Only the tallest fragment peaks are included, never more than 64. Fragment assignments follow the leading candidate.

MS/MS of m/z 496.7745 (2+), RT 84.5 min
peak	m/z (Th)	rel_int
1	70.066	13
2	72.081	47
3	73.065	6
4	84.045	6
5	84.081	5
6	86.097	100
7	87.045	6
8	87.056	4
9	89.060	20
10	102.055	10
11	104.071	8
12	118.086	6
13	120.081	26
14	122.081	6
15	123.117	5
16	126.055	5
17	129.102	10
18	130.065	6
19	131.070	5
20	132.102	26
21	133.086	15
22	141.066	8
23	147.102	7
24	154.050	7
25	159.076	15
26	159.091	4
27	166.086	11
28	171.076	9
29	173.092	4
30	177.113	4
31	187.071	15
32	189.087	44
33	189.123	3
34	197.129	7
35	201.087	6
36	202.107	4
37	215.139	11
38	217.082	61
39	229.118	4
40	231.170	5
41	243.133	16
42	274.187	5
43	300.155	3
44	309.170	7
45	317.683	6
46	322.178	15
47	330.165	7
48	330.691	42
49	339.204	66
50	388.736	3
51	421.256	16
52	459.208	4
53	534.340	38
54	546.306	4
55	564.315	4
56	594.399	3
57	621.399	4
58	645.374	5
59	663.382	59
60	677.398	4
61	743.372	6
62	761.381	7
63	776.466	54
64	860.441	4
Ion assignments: y1 +V at 118.09, y2 +R at 274.19, y3 +F at 421.26, y4 +L at 534.34, y5 +E at 663.38, y6 +I at 776.47, y6^2 at 388.74, b2 +SE at 217.08, b3 +I at 330.17, b4 +E at 459.21, y5-H2O at 645.37, a2 at 189.09, internal EI-CO at 215.14, internal EI at 243.13, internal ELFR at 546.31, imm(V) at 72.08, imm(E-H2O) at 84.05, imm(L/I) at 86.10, imm(E) at 102.06, imm(F) at 120.08
First choice: SEIELFRV
Confidence: confident
Modified residues: none; Elemental formula: C45H73N11O14; Calculated mass: 991.5338 Da; Precursor mass error: +0.6 ppm; Explained intensity: 55%; Source protein: U5 small nuclear ribonucleoprotein 200 kDa helicase (SNRNP200, O75643)

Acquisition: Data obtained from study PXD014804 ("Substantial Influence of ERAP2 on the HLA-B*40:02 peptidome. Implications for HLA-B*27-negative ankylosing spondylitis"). organism=Homo sapiens. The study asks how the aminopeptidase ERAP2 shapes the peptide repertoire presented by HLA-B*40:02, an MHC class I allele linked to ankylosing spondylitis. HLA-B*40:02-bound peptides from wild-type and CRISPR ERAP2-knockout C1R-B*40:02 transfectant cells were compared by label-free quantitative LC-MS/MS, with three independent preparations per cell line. The sample: strain: HMy2.C1R transfected with HLA-B*40:02; material: B lymphoblastoid cells; extract: HLA class I-bound peptides (W6/32 immunoaffinity, acid elution). Digestion protocol: none (no protease). Spectra were acquired by HCD fragmentation; the instrument was Q Exactive.